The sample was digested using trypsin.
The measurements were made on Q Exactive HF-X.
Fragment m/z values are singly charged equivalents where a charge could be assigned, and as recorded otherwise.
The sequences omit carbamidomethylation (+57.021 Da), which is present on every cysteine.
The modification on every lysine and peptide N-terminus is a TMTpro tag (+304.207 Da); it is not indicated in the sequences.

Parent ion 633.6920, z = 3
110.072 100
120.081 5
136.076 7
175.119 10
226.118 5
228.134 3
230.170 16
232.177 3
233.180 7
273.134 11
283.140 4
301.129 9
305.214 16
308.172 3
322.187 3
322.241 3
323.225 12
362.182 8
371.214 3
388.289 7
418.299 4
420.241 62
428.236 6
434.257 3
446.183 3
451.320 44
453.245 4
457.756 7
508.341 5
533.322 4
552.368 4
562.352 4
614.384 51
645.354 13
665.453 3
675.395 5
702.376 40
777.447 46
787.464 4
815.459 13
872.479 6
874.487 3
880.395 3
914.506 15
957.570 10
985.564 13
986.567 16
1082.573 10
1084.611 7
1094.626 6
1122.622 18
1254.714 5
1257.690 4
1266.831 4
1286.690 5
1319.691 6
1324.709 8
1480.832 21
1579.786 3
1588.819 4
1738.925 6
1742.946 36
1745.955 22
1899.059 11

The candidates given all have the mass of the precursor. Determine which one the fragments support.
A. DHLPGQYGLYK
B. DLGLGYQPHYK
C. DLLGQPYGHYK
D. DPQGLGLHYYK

Which one? D, DPQGLGLHYYK. Tally of matched b and y ions: 3 for A, 4 for B, 4 for C and 14 for D.

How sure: 0.99
Fragment annotation: Imm-H 110.072 | Imm-Y 136.076 | internal PQ 226.118 | internal GLG 228.134 | internal HY-CO 273.134 | internal PQG 283.140 | internal HY 301.129 | cleaved tag 305.214 | internal GLH 308.172 | b1 420.241 | y1 451.320 | internal PQGLG 453.245 | y4++ 457.756 | y2 614.384 | b3 645.354 | b4 702.376 | y3 777.447 | a5 787.464 | b5 815.459 | b6 872.479 | y4 914.506 | a7 957.570 | b7 985.564 | y6 1084.611 | a8 1094.626 | b8 1122.622 | y8 1254.714 | p 1899.059